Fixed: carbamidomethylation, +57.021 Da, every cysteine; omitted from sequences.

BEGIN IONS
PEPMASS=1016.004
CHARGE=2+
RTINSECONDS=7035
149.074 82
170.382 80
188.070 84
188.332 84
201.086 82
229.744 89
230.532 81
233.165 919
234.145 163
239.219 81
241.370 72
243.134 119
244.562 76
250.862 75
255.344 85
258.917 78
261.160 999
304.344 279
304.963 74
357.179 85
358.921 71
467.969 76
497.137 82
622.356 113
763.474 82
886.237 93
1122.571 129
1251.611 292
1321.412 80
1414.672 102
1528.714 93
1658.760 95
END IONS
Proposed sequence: FLIENYEEEIEQFLSK
Estimated probability: 90%
PTMs: none | Formula: C94H139N19O31 | Cleavages seen: 7 of 15 | Neutral mass: 2029.993 Da
Ions assigned:
| m/z | ion |
|---|---|
| 234.145 | y2 |
| 622.356 | y5 |
| 1122.571 | y9 |
| 1251.611 | y10 |
| 1414.672 | y11 |
| 1528.714 | y12 |
| 261.160 | b2 |
| 233.165 | a2 |
| 243.134 | internal IE |
| 357.179 | internal IEN |

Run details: Proteolysis: trypsin. The mass spectrometer was Q Exactive.